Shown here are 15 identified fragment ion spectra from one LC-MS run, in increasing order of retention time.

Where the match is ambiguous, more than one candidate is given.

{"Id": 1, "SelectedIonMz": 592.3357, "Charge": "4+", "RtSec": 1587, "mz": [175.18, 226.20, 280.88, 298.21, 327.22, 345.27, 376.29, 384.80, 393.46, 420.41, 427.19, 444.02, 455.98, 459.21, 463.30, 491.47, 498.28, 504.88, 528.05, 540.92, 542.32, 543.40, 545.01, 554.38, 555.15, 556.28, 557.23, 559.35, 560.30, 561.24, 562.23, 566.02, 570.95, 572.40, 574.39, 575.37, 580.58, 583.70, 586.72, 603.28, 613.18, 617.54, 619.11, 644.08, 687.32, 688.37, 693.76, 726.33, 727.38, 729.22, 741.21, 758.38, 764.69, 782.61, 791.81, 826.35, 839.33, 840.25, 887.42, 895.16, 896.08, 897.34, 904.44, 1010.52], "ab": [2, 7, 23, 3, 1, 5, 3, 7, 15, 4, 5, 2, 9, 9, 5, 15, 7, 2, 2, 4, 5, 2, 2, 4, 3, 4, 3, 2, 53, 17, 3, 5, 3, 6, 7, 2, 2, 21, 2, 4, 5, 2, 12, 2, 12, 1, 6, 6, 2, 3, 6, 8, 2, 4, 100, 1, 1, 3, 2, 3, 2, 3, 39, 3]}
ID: (+229.16)-QESPPAAAVRPFTPQPSK(+229.16) (0.99)
Intensity explained: 64%
Labelled peaks: 376.29 [y1], 463.30 [y2], 560.30 [y3], 280.88 [y3²⁺], 393.46 [y5²⁺], 729.22 [y11²⁺], 574.39 [b3], 455.98 [b7²⁺], 491.47 [b8²⁺], 540.92 [b9²⁺], 619.11 [b10²⁺], 791.81 [b13²⁺], 904.44 [b15²⁺], 542.32 [y3-H2O], 556.28 [b3-H2O], 459.21 [a2], 543.40 [y3-H2O+i], 561.24 [y3+i], 575.37 [b3+i]

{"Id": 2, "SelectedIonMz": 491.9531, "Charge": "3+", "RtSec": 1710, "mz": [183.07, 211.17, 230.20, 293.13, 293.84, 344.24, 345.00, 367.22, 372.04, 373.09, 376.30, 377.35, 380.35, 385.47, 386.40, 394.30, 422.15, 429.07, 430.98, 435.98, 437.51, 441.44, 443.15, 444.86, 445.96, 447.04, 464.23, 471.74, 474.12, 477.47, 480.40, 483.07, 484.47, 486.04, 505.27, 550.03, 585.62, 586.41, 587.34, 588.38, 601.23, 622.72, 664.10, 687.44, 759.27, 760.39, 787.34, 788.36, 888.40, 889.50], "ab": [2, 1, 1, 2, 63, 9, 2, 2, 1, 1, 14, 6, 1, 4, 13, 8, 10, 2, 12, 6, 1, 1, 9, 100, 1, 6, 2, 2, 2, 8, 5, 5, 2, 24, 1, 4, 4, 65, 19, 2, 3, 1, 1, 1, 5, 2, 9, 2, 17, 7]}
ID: (+229.16)-QENWTPLK(+229.16) (0.95)
Intensity explained: 67%
Labelled peaks: 376.30 [y1], 586.41 [y3], 293.84 [y3²⁺], 344.24 [y4²⁺], 601.23 [b3], 787.34 [b4], 394.30 [b4²⁺], 888.40 [b5], 444.86 [b5²⁺], 587.34 [y3+i], 788.36 [b4+i], 889.50 [b5+i]

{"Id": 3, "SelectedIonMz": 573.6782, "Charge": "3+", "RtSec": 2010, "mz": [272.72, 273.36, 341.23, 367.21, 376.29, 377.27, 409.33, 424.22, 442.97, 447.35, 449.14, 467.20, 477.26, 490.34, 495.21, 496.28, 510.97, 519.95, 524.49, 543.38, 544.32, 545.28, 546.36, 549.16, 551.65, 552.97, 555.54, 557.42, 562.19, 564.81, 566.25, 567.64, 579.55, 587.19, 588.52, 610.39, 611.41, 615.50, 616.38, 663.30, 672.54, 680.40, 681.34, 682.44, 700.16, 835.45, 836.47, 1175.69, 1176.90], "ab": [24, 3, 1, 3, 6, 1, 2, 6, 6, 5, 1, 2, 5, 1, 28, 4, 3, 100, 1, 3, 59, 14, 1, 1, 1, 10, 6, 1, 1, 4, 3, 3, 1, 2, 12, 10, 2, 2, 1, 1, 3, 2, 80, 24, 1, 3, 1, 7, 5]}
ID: (+229.16)-GPLIAPGPDGAPAK(+229.16) (0.99)
Intensity explained: 81%
Labelled peaks: 376.29 [y1], 447.35 [y2], 544.32 [y3], 272.72 [y3²⁺], 615.50 [y4], 442.97 [y7²⁺], 519.95 [y9²⁺], 555.54 [y10²⁺], 610.39 [b4], 681.34 [b5], 835.45 [b7], 552.97 [b10²⁺], 1175.69 [b11], 588.52 [b11²⁺], 567.64 [precursor-H2O³⁺], 377.27 [y1+i], 545.28 [y3+i], 611.41 [b4+i], 616.38 [y4+i], 682.44 [b5+i], 836.47 [b7+i]

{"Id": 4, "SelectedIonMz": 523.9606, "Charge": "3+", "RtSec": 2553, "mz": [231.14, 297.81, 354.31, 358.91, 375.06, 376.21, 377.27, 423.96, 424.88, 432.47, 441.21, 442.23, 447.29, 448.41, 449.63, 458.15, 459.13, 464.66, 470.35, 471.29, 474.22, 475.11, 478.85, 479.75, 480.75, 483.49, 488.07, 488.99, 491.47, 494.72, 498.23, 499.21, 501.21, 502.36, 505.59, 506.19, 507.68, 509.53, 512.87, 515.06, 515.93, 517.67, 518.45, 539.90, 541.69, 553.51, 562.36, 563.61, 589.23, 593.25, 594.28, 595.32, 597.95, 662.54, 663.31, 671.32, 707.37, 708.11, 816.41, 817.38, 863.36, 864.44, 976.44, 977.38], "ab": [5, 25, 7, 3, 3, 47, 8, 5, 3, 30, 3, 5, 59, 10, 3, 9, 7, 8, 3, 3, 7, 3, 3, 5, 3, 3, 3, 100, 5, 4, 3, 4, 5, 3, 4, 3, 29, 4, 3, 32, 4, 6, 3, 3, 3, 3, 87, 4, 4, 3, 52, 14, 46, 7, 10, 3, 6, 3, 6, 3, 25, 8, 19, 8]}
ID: (+229.16)-FENNELFAK(+229.16) (0.99)
Intensity explained: 68%
Labelled peaks: 376.21 [y1], 447.29 [y2], 594.28 [y3], 297.81 [y3²⁺], 707.37 [y4], 354.31 [y4²⁺], 506.19 [b2], 863.36 [b5], 432.47 [b5²⁺], 976.44 [b6], 488.99 [b6²⁺], 562.36 [b7²⁺], 597.95 [b8²⁺], 448.41 [y2+i], 595.32 [y3+i], 864.44 [b5+i], 977.38 [b6+i]

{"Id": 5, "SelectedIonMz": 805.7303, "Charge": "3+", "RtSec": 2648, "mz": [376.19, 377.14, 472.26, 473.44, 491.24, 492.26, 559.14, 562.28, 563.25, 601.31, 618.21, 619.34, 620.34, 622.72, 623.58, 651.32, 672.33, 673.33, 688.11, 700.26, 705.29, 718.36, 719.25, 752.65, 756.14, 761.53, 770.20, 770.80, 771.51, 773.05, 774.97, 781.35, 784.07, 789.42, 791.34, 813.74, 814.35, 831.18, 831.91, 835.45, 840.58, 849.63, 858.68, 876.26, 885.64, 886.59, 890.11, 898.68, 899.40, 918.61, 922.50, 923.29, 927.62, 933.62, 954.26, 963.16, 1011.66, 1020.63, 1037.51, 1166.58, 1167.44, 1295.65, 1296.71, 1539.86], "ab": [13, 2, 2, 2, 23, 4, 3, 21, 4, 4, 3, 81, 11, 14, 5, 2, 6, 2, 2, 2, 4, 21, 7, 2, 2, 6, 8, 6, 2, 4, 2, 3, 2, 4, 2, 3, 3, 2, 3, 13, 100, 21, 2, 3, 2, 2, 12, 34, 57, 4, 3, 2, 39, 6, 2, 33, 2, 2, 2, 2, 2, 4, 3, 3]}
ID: (+229.16)-LESLYSDEEDESAVGADK(+229.16) (0.99)
Intensity explained: 79%
Labelled peaks: 376.19 [y1], 491.24 [y2], 562.28 [y3], 619.34 [y4], 718.36 [y5], 789.42 [y6], 472.26 [b2], 559.14 [b3], 672.33 [b4], 835.45 [b5], 922.50 [b6], 1037.51 [b7], 1166.58 [b8], 1295.65 [b9], 770.20 [b11²⁺], 813.74 [b12²⁺], 849.63 [b13²⁺], 899.40 [b14²⁺], 927.62 [b15²⁺], 963.16 [b16²⁺], 1020.63 [b17²⁺], 601.31 [y4-H2O], 840.58 [b13-H2O²⁺], 890.11 [b14-H2O²⁺], 377.14 [y1+i], 492.26 [y2+i], 563.25 [y3+i], 620.34 [y4+i], 673.33 [b4+i], 719.25 [y5+i], 1167.44 [b8+i], 1296.71 [b9+i]

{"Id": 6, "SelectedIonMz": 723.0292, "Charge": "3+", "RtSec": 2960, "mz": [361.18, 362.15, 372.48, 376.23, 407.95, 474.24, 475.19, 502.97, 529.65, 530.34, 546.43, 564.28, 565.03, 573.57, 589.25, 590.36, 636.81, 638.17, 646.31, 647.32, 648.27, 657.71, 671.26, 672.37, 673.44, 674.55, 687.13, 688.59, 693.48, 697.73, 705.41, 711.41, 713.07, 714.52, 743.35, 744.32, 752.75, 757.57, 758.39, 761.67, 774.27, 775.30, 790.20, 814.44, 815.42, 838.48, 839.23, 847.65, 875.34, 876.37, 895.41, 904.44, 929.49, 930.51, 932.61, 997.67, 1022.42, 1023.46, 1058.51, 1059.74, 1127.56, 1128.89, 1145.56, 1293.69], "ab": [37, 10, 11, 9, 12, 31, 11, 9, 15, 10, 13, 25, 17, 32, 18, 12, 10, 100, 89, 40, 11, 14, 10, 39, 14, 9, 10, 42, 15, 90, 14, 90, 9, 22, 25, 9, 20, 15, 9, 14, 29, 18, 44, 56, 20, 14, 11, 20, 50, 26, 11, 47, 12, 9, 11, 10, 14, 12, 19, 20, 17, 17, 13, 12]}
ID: (+229.16)-IDTIAADESFTQGDLGER (0.99)
Intensity explained: 63%
Labelled peaks: 361.18 [y3], 474.24 [y4], 589.25 [y5], 646.31 [y6], 774.27 [y7], 875.34 [y8], 1022.42 [y9], 713.07 [y13²⁺], 672.37 [b4], 743.35 [b5], 814.44 [b6], 929.49 [b7], 1058.51 [b8], 1145.56 [b9], 573.57 [b9²⁺], 697.73 [b11²⁺], 761.67 [b12²⁺], 790.20 [b13²⁺], 847.65 [b14²⁺], 904.44 [b15²⁺], 932.61 [b16²⁺], 1127.56 [b9-H2O], 564.28 [b9-H2O²⁺], 688.59 [b11-H2O²⁺], 838.48 [b14-H2O²⁺], 362.15 [y3+i], 475.19 [y4+i], 647.32 [y6+i], 673.44 [b4+i], 744.32 [b5+i], 775.30 [y7+i], 815.42 [b6+i], 876.37 [y8+i], 930.51 [b7+i]

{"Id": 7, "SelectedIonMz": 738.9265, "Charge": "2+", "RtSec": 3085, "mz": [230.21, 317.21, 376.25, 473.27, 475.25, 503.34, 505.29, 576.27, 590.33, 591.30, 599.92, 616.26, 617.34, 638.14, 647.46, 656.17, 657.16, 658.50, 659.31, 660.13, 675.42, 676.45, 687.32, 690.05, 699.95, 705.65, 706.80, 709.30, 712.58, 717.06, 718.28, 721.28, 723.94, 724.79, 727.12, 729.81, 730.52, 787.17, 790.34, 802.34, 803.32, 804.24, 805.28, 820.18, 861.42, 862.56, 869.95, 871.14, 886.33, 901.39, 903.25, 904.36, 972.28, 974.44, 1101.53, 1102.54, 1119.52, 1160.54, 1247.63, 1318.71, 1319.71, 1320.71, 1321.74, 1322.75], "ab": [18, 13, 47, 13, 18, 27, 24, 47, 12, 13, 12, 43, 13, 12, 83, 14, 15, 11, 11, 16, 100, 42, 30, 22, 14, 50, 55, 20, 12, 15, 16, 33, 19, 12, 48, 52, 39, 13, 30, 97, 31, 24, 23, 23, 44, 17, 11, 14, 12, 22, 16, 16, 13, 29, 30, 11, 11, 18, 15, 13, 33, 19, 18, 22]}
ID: (+229.16)-SWLADVAEK(+229.16) (0.99)
Intensity explained: 48%
Labelled peaks: 376.25 [y1], 505.29 [y2], 576.27 [y3], 675.42 [y4], 790.34 [y5], 861.42 [y6], 974.44 [y7], 1160.54 [y8], 317.21 [b1], 503.34 [b2], 616.26 [b3], 687.32 [b4], 802.34 [b5], 901.39 [b6], 1101.53 [b8], 475.25 [a2], 659.31 [a4], 729.81 [precursor-H2O²⁺], 617.34 [b3+i], 676.45 [y4+i], 803.32 [b5+i], 862.56 [y6+i], 1102.54 [b8+i]

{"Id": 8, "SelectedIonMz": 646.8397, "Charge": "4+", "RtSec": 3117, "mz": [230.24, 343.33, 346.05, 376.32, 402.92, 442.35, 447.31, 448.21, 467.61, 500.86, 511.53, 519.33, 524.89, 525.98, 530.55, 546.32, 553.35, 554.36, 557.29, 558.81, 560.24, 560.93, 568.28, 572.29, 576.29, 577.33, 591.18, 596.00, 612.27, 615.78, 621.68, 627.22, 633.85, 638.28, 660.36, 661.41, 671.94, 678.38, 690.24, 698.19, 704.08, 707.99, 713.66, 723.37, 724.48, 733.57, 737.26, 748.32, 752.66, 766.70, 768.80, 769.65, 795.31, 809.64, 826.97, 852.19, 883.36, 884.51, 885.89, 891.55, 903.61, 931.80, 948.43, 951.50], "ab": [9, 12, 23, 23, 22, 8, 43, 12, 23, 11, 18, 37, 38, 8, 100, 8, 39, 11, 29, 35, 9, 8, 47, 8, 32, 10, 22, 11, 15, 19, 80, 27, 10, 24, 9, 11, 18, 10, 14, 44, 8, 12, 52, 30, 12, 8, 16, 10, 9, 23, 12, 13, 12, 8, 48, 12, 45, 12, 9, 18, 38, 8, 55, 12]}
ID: (+229.16)-IPLHNEDAFQHGIC(+57.02)FEAK(+229.16) (0.99)
Intensity explained: 51%
Labelled peaks: 376.32 [y1], 447.31 [y2], 576.29 [y3], 723.37 [y4], 883.36 [y5], 442.35 [y5²⁺], 596.00 [y8²⁺], 733.57 [y10²⁺], 768.80 [y11²⁺], 948.43 [y14²⁺], 343.33 [b1], 553.35 [b3], 402.92 [b5²⁺], 524.89 [b7²⁺], 560.24 [b8²⁺], 633.85 [b9²⁺], 698.19 [b10²⁺], 766.70 [b11²⁺], 530.55 [b12³⁺], 568.28 [b13³⁺], 931.80 [b14²⁺], 713.66 [b16³⁺], 448.21 [y2+i], 554.36 [b3+i], 577.33 [y3+i], 724.48 [y4+i], 884.51 [y5+i]

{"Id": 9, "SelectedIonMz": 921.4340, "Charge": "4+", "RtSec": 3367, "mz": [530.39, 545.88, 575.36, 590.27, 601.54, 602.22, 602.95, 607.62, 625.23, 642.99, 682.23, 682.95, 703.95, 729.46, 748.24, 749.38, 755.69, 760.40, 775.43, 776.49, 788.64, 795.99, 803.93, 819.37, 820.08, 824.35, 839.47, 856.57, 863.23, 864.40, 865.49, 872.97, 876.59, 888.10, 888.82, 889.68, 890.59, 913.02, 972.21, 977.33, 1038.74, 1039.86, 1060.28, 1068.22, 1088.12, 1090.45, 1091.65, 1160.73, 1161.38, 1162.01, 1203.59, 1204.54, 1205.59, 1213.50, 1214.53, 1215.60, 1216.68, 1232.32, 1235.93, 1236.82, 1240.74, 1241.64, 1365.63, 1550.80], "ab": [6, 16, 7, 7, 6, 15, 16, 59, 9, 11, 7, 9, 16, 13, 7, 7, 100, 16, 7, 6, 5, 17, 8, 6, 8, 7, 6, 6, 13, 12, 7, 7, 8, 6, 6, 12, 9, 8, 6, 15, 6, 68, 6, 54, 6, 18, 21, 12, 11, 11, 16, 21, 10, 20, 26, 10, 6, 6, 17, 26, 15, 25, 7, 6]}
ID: (+229.16)-EEMDEGGLLC(+57.02)GEGPAASLQPQAPGPVDGTASAEGR (0.90)
Intensity explained: 38%
Labelled peaks: 590.27 [y6], 748.24 [y8], 530.39 [y11²⁺], 1213.50 [y13], 607.62 [y13²⁺], 642.99 [y14²⁺], 755.69 [y16²⁺], 819.37 [y17²⁺], 1160.73 [y25²⁺], 1240.74 [y26²⁺], 977.33 [b7], 1090.45 [b8], 545.88 [b8²⁺], 1203.59 [b9], 1235.93 [b22²⁺], 602.22 [b9²⁺ or b3-NH3], 863.23 [y9 or b5]

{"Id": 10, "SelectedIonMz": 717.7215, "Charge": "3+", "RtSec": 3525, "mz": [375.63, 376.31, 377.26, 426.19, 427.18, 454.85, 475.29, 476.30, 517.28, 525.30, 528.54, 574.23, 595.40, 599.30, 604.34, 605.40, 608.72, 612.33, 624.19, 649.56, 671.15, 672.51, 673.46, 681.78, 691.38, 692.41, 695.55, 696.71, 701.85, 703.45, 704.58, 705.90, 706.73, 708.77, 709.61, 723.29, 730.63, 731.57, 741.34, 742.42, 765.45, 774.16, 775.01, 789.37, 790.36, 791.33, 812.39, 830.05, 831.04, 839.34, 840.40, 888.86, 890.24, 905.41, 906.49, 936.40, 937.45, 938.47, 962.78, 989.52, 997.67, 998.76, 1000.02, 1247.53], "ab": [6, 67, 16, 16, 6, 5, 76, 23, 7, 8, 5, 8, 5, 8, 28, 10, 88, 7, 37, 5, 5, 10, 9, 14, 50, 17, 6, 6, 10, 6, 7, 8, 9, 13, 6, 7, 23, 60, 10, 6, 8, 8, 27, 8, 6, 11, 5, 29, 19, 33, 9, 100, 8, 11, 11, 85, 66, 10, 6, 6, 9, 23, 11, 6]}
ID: (+229.16)-TWSQGFPGGVDVSEVK(+229.16) (0.99)
Intensity explained: 60%
Labelled peaks: 376.31 [y1], 475.29 [y2], 604.34 [y3], 691.38 [y4], 905.41 [y6], 608.72 [y10²⁺], 517.28 [b2], 789.37 [b5], 936.40 [b6], 574.23 [b9²⁺], 624.19 [b10²⁺], 839.34 [b14²⁺], 888.86 [b15²⁺], 599.30 [y10-H2O²⁺], 672.51 [b11-H2O²⁺], 830.05 [b14-H2O²⁺], 681.78 [y11²⁺ or b11²⁺], 701.85 [y12-NH3²⁺ or y12-H2O²⁺], 377.26 [y1+i], 476.30 [y2+i], 605.40 [y3+i], 692.41 [y4+i]

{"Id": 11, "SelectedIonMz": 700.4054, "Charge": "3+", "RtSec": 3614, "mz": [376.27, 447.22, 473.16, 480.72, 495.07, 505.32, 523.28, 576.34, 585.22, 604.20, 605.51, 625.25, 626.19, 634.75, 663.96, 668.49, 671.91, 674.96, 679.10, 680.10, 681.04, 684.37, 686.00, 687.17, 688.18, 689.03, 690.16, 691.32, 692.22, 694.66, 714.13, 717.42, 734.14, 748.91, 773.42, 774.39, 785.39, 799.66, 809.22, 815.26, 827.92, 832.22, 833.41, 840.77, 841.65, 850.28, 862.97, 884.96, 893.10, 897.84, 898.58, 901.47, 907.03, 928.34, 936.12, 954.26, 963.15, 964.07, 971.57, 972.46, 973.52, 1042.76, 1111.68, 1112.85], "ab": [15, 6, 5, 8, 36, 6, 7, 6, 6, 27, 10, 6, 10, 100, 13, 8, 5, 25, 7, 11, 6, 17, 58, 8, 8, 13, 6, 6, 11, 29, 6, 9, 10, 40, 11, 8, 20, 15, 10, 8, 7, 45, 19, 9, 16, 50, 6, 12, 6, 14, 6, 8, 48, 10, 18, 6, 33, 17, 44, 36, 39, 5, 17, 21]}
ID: (+229.16)-GTSELDRPLQGTLTLLR (0.99)
Intensity explained: 46%
Labelled peaks: 773.42 [y7], 901.47 [y8], 1111.68 [y10], 634.75 [y11²⁺], 748.91 [y13²⁺], 907.03 [y16²⁺], 604.20 [b4], 717.42 [b5], 832.22 [b6], 495.07 [b7²⁺], 663.96 [b10²⁺], 799.66 [b13²⁺], 850.28 [b14²⁺], 963.15 [b16²⁺], 447.22 [a3], 692.22 [b11²⁺ or y12²⁺], 694.66 [precursor-H2O³⁺], 833.41 [b6+i]

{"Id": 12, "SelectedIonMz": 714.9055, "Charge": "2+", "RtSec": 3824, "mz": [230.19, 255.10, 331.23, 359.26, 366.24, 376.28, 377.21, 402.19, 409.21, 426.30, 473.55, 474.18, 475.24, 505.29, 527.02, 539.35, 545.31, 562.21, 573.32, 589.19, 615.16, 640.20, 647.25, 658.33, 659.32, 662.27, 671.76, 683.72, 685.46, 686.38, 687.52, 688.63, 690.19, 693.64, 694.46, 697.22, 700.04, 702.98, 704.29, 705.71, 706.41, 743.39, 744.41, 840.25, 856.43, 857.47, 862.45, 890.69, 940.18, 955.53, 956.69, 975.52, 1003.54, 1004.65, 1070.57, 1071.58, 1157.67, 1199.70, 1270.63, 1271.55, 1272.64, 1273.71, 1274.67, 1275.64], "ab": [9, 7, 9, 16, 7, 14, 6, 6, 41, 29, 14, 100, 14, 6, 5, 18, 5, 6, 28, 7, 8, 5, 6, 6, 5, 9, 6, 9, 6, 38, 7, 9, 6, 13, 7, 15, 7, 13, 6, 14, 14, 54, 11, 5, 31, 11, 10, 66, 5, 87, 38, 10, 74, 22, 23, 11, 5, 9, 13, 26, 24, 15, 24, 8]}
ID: (+229.16)-EDVLGFLPGPR (0.99)
Intensity explained: 63%
Labelled peaks: 426.30 [y4], 539.35 [y5], 743.39 [y7], 856.43 [y8], 955.53 [y9], 1070.57 [y10], 359.26 [b1], 474.18 [b2], 573.32 [b3], 1003.54 [b7], 1157.67 [b9], 255.10 [y2-NH3], 409.21 [y4-NH3], 331.23 [a1], 545.31 [a3], 658.33 [a4], 862.45 [a6], 975.52 [a7], 686.38 [y6 or b4], 705.71 [precursor-H2O²⁺], 475.24 [b2+i], 744.41 [y7+i], 857.47 [y8+i], 956.69 [y9+i], 1004.65 [b7+i], 1071.58 [y10+i]

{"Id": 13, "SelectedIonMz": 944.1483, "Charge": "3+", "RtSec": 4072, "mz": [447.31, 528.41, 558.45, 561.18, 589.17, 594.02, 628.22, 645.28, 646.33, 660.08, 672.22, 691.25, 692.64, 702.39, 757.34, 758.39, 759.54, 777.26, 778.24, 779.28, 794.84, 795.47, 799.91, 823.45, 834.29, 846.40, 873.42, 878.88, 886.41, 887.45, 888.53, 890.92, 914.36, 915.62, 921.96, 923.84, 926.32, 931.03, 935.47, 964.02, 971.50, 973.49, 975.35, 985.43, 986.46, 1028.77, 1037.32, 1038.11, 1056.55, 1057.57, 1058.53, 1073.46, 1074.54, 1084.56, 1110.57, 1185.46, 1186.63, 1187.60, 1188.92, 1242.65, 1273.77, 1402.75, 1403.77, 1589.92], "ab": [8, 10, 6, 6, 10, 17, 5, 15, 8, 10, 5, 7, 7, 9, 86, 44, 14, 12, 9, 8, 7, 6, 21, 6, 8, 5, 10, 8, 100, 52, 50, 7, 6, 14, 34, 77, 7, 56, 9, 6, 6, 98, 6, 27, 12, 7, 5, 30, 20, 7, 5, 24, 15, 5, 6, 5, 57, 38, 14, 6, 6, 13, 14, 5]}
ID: (+229.16)-IQSSPMTVISEGEGEAVEPVDSIAR (0.99)
Intensity explained: 56%
Labelled peaks: 561.18 [y5], 757.34 [y7], 886.41 [y8], 985.43 [y9], 1056.55 [y10], 1185.46 [y11], 1242.65 [y12], 645.28 [b4], 873.42 [b6], 1073.46 [b8], 1186.63 [b9], 594.02 [b9²⁺], 1273.77 [b10], 1402.75 [b11], 794.84 [b13²⁺], 923.84 [b16²⁺], 1084.56 [y21-H2O²⁺], 628.22 [b4-NH3], 878.88 [b15-H2O²⁺], 914.36 [b16-H2O²⁺], 964.02 [b17-H2O²⁺], 646.33 [b4+i], 758.39 [y7+i], 887.45 [y8+i], 986.46 [y9+i], 1057.57 [y10+i], 1074.54 [b8+i], 1187.60 [b9+i]

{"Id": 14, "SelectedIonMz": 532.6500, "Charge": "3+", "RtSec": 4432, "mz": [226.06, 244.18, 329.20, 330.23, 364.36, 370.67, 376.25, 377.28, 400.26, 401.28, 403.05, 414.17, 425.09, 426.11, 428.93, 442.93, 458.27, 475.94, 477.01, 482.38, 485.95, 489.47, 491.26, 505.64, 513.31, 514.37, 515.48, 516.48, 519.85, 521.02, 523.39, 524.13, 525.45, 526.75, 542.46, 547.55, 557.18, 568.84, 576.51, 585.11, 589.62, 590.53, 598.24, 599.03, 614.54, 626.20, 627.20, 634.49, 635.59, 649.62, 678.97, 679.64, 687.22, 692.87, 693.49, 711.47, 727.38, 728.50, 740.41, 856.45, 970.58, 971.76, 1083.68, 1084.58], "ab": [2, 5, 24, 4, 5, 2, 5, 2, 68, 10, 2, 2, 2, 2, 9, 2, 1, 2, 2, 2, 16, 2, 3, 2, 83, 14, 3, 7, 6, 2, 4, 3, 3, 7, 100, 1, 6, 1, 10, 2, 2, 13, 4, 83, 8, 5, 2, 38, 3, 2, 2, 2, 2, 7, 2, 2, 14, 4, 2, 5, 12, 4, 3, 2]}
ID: (+229.16)-DLVGIENLIAPGR (0.99)
Intensity explained: 76%
Labelled peaks: 329.20 [y3], 400.26 [y4], 513.31 [y5], 740.41 [y7], 370.67 [y7²⁺], 458.27 [b2], 727.38 [b5], 856.45 [b6], 428.93 [b6²⁺], 970.58 [b7], 485.95 [b7²⁺], 1083.68 [b8], 542.46 [b8²⁺], 599.03 [b9²⁺], 634.49 [b10²⁺], 401.28 [y4+i], 514.37 [y5+i], 728.50 [b5+i], 971.76 [b7+i], 1084.58 [b8+i]

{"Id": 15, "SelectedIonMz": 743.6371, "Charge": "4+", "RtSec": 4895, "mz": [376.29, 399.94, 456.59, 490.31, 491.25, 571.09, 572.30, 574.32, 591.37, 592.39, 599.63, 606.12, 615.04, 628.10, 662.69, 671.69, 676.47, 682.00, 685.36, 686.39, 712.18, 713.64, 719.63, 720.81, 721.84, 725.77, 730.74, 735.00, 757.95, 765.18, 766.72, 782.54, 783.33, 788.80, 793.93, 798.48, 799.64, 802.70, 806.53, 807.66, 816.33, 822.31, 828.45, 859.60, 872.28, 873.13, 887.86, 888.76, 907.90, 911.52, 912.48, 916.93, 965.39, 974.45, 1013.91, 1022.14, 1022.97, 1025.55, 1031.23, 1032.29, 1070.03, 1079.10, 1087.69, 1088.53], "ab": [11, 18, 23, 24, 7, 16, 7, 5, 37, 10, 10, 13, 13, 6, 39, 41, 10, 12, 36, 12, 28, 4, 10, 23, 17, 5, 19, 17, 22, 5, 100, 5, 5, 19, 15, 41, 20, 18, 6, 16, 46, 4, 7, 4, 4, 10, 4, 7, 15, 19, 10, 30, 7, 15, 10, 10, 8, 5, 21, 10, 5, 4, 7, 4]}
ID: (+229.16)-VENILLNDGGNYVLC(+57.02)DFGSATNK(+229.16) (0.99)
Intensity explained: 51%
Labelled peaks: 376.29 [y1], 490.31 [y2], 591.37 [y3], 806.53 [y6], 720.81 [y11²⁺], 802.70 [y12²⁺], 859.60 [y13²⁺], 887.86 [y14²⁺], 916.93 [y15²⁺], 974.45 [y16²⁺], 1031.23 [y17²⁺], 1087.69 [y18²⁺], 685.36 [b4], 798.48 [b5], 911.52 [b6], 1025.55 [b7], 766.72 [b12²⁺], 816.33 [b13²⁺], 574.32 [y3-NH3], 1022.14 [y17-H2O²⁺], 491.25 [y2+i], 592.39 [y3+i], 686.39 [b4+i], 799.64 [b5+i], 912.48 [b6+i]

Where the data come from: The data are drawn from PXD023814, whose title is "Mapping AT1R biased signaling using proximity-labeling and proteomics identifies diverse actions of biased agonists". Taxonomy: Homo sapiens. Sample details: material: cells (streptavidin-enriched proximity-labeled proteins); genotype: doxycycline-inducible AT1R-APEX overexpression; extract: biotin-streptavidin enrichment; method: TMT multiplexed labeling, Orbitrap. The sample was digested using trypsin. The method of fragmentation was CID. MS2 resolution: low (0.5 m/z tolerance).